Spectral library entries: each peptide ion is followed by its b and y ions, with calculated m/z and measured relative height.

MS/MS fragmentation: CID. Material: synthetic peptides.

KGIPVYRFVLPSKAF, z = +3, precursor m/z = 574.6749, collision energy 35
166.086; 1 <y1+>
237.123; 6 <y2+>
299.208; 6 <b3+>
365.218; 1 <y3+>
407.750; 2 <b7++>
452.250; 2 <y4+>
481.285; 2 <b8++>
495.329; 1 <b5+>
530.819; 11 <b9++>
532.816; 2 <y9++>
549.303; 16 <y5+>
587.361; 15 <b10++>
614.348; 2 <y10++>
635.887; 5 <b11++>
658.392; 1 <b6+>
662.387; 5 <y6+>
663.882; 3 <y11++>
679.403; 15 <b12++>
712.408; 100 <y12++>
743.451; 41 <b13++>
761.456; 3 <y7+>
768.951; 9 <y13++>
778.969; 6 <b14++>
797.461; 64 <y14++>
814.493; 3 <b7+>
1060.630; 2 <b9+>
1173.714; 4 <b10+>

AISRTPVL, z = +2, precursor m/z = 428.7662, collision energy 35
132.102; 12 <y1+>
185.128; 25 <b2+>
231.170; 1 <y2+>
272.160; 2 <b3+>
313.685; 5 <b6++>
328.223; 9 <y3+>
336.706; 1 <y6++>
363.219; 52 <b7++>
393.248; 5 <y7++>
529.309; 10 <b5+>
585.372; 3 <y5+>
672.404; 100 <y6+>
725.430; 63 <b7+>

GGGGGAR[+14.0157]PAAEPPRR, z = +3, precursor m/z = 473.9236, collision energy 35
175.119; 7 <y1+>
214.640; 4 <y3++>
263.166; 100 <y4++>
264.138; 1 <b7++>
327.688; 2 <y5++>
331.220; 3 <y2+>
363.206; 8 <y6++>
383.701; 2 <b10++>
428.273; 10 <y3+>
447.251; 10 <y8++>
448.223; 7 <b11++>
525.326; 10 <y4+>
527.268; 3 <b7+>
532.310; 2 <y9++>
567.828; 1 <y10++>
596.339; 3 <y11++>
623.326; 7 <b14++>
624.321; 2 <b8+>
624.850; 6 <y12++>
653.360; 9 <y13++>
654.368; 2 <y5+>
695.358; 2 <b9+>
766.395; 3 <b10+>
895.438; 40 <b11+>

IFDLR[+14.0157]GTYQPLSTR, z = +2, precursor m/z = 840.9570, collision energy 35
376.187; 2 <b3+>
573.336; 4 <y5+>
596.825; 2 <y10++>
653.367; 100 <y11++>
659.388; 1 <b5+>
701.394; 1 <y6+>
710.881; 2 <y12++>
817.457; 1 <b7+>
864.457; 2 <y7+>
965.505; 2 <y8+>
1022.527; 12 <y9+>
1108.579; 6 <b9+>
1318.715; 1 <b11+>
1506.795; 1 <b13+>

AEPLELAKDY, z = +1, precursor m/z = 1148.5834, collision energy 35
411.224; 3 <b4+>
425.203; 11 <y3+>
496.240; 18 <y4+>
540.266; 10 <b5+>
609.324; 14 <y5+>
653.350; 29 <b6+>
724.388; 61 <b7+>
738.367; 8 <y6+>
851.451; 2 <y7+>
852.483; 9 <b8+>
948.504; 87 <y8+>
967.509; 100 <b9+>
1077.546; 1 <y9+>

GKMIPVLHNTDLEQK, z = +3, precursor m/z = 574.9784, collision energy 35
186.124; 8 <b2+>
275.171; 4 <y2+>
317.164; 5 <b3+>
430.248; 14 <b4+>
438.760; 4 <b8++>
492.741; 8 <y8++>
495.781; 3 <b9++>
517.298; 8 <y4+>
546.305; 1 <b10++>
549.283; 3 <y9++>
598.817; 1 <y10++>
603.819; 6 <b11++>
626.369; 2 <b6+>
632.325; 2 <y5+>
647.344; 100 <y11++>
660.361; 2 <b12++>
703.886; 34 <y12++>
724.882; 8 <b13++>
733.373; 6 <y6+>
739.453; 5 <b7+>
769.406; 95 <y13++>
788.911; 4 <b14++>
847.416; 10 <y7+>
984.474; 5 <y8+>
1097.559; 2 <y9+>
1293.680; 1 <y11+>

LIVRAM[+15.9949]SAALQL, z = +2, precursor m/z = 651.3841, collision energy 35
227.175; 1 <b2+>
260.160; 8 <y2+>
373.245; 6 <y3+>
444.282; 3 <y4+>
465.266; 14 <b9++>
482.345; 4 <b4+>
515.319; 2 <y5+>
521.807; 39 <b10++>
538.300; 3 <y10++>
553.382; 3 <b5+>
585.837; 100 <b11++>
594.842; 2 <y11++>
602.351; 4 <y6+>
700.417; 9 <b6+>
749.386; 1 <y7+>
787.449; 4 <b7+>
820.423; 3 <y8+>
858.487; 14 <b8+>
929.524; 35 <b9+>
976.524; 2 <y9+>
1042.608; 36 <b10+>
1075.593; 3 <y10+>